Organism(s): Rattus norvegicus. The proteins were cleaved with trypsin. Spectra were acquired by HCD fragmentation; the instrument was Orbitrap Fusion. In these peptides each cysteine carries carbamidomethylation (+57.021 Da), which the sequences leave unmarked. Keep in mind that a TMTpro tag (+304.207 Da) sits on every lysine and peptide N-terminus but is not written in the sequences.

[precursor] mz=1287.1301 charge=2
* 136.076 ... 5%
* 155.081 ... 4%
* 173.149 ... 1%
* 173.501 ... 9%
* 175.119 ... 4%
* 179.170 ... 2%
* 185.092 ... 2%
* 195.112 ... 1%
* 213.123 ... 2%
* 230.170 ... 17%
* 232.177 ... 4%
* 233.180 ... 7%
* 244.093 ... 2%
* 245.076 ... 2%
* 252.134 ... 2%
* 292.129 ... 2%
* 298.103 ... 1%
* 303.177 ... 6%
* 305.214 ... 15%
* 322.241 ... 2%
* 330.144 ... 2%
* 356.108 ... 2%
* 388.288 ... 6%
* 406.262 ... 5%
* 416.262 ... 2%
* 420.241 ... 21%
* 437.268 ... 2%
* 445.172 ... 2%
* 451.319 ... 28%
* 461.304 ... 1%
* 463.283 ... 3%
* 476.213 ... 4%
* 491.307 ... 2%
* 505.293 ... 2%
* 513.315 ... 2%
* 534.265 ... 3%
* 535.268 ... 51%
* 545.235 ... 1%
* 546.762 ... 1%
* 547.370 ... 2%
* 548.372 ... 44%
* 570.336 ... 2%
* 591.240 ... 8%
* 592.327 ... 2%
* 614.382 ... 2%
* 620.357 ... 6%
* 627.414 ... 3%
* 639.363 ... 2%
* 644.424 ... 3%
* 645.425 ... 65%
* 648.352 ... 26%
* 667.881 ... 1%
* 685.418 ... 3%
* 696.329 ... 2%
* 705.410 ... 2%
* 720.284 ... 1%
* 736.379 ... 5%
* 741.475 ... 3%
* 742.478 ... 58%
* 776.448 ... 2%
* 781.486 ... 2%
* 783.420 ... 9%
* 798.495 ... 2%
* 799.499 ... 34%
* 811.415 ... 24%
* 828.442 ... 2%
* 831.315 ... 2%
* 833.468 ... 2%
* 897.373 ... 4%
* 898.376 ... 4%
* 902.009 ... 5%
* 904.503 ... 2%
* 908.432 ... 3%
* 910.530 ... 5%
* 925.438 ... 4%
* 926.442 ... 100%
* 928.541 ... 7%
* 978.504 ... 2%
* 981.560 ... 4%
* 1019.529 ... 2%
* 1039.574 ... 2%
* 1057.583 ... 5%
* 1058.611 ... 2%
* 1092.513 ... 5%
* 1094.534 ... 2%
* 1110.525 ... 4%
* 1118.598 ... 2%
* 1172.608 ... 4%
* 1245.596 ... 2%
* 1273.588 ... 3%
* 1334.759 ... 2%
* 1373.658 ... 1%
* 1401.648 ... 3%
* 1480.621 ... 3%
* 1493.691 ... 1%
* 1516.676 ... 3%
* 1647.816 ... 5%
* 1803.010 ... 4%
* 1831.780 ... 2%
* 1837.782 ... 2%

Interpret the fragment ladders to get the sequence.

Precursor m/z 1287.1301 at 2+ works out to 2572.246 Da neutral mass.

From the C-terminus, the y series, with water plus one proton (19.018) as its origin:
y1 451.319: +432.301 = K(+304.21)
y2 548.372: +97.053 = P
y3 645.425: +97.053 = P
y4 742.478: +97.053 = P
y5 799.499: +57.021 = G
y6 928.541: +129.042 = E
y7 1057.583: +129.042 = E
y8 1172.608: +115.025 = D
y 1647.816: +475.208 = a gap, left open
Delta mass, final y ion to intact peptide (MH+): 925.44 = a gap, left open

We read the b series from the N-terminus, starting from a proton (1.007):
b1 420.241: +419.234 = D with the terminal +304.21
b2 535.268: +115.027 = D
b3 648.352: +113.084 = L/I
b4 811.415: +163.063 = Y
b5 926.442: +115.027 = D
b7 1110.525: +184.083 = a gap that fits P + S (order open)
b8 1273.588: +163.063 = Y
b9 1401.648: +128.060 = Q
b10 1516.676: +115.028 = D
b 1831.780: +315.104 = a gap that fits E + W (order open)

Together the steps give DDLYD[184.083]YQDEEGPPPK, with each open stretch written as its mass. L stands for leucine or isoleucine, which have the same mass.

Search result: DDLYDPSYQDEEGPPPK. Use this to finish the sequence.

- PS: calculated 184.085, observed 184.083
Whole peptide: calculated 2572.247 Da, measured 2572.246.

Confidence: confident, 99%
Assignments: [(451.319, "y1"), (548.372, "y2"), (645.425, "y3"), (742.478, "y4"), (799.499, "y5"), (928.541, "y6"), (1057.583, "y7"), (1172.608, "y8"), (1647.816, "y12"), (420.241, "b1"), (535.268, "b2"), (648.352, "b3"), (811.415, "b4"), (926.442, "b5"), (1110.525, "b7"), (1273.588, "b8"), (1401.648, "b9"), (1516.676, "b10"), (1831.780, "b13"), (627.414, "y3-H2O"), (910.530, "y6-H2O"), (1039.574, "y7-H2O"), (908.432, "b5-H2O"), (1092.513, "b7-H2O"), (620.357, "a3"), (783.420, "a4"), (1245.596, "a8"), (1373.658, "a9"), (155.081, "GP internal"), (185.092, "PS internal"), (195.112, "PP internal"), (244.093, "QD internal"), (245.076, "DE internal"), (252.134, "GPP internal"), (292.129, "YQ internal"), (476.213, "PSYQ internal"), (591.240, "PSYQD internal"), (720.284, "PSYQDE internal"), (136.076, "immonium Y"), (305.214, "cleaved tag")]